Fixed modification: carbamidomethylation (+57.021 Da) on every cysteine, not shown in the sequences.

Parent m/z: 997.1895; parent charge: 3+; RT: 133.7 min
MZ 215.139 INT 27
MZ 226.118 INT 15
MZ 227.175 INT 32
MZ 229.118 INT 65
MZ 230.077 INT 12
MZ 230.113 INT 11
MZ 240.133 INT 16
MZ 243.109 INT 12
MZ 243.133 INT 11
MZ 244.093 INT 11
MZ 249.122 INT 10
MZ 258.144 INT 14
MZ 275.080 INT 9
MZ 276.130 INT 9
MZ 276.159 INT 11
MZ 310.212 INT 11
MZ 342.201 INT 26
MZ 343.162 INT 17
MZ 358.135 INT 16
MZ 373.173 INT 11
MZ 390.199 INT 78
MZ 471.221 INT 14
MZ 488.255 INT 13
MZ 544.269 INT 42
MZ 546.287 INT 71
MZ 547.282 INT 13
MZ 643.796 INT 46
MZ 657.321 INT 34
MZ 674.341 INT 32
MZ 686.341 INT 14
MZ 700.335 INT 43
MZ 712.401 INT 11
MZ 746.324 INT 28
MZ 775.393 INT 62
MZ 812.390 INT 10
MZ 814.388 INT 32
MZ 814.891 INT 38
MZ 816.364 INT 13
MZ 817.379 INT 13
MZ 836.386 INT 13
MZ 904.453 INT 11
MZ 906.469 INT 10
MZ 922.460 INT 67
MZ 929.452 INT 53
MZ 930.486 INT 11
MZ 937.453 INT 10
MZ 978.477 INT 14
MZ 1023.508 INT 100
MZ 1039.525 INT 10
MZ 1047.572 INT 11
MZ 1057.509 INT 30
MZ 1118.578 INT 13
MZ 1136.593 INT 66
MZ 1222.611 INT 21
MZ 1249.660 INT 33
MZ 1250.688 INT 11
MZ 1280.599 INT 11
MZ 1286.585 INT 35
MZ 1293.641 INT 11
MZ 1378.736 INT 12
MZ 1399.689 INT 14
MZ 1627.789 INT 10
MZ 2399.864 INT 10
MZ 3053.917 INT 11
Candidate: LDSDEQKIQNDIIDILLTFTQGVNEK (prob. 90%)
PTMs: none
Formula: C130H213N33O47
Monoisotopic mass: 2988.5292 Da
Intensity explained: 77%
Protein's organism: Homo sapiens
Neutral mass: 2988.547 Da
Order not shown by the fragments: L1-D2, S3-K7, N10-D11, I13-D14, G22-V23, E25-K26
Fragment assignments:
- internal LT, 215.139
- internal II, 227.175
- b2, 229.118
- internal ND, 230.077
- internal TQ, 230.113
- internal QN, 243.109
- internal NE, 244.093
- internal TF, 249.122
- y2-H2O, 258.144
- y2, 276.159
- internal DII, 342.201
- internal NDI, 343.162
- internal QND, 358.135
- y3-NH3, 373.173
- y3, 390.199
- internal IQND, 471.221
- y5, 546.287
- b11^2, 643.796
- y6-NH3, 657.321
- y6, 674.341
- b12^2, 700.335
- y7, 775.393
- b14^2, 814.388
- b14^2 isotope, 814.891
- b7, 816.364
- y8-H2O, 904.453
- y8, 922.460
- b8, 929.452
- y9, 1023.508
- b9-H2O, 1039.525
- b9, 1057.509
- y10-H2O, 1118.578
- y10, 1136.593
- b21^2, 1222.611
- y11, 1249.660
- b11, 1286.585
- b12, 1399.689
- b14, 1627.789

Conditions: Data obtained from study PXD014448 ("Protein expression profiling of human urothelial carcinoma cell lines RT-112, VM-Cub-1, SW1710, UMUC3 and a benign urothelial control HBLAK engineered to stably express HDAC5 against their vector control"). The analysed material came from Homo sapiens. Sample details: strain: VM-CUB-1; material: cultured cells; genotype: HDAC5 overexpression (lentiviral); health: urothelial carcinoma; medium: DMEM GlutaMAX with 10% fetal calf serum. The proteins were cleaved with trypsin. MS instrument: Q Exactive | fragmentation: HCD.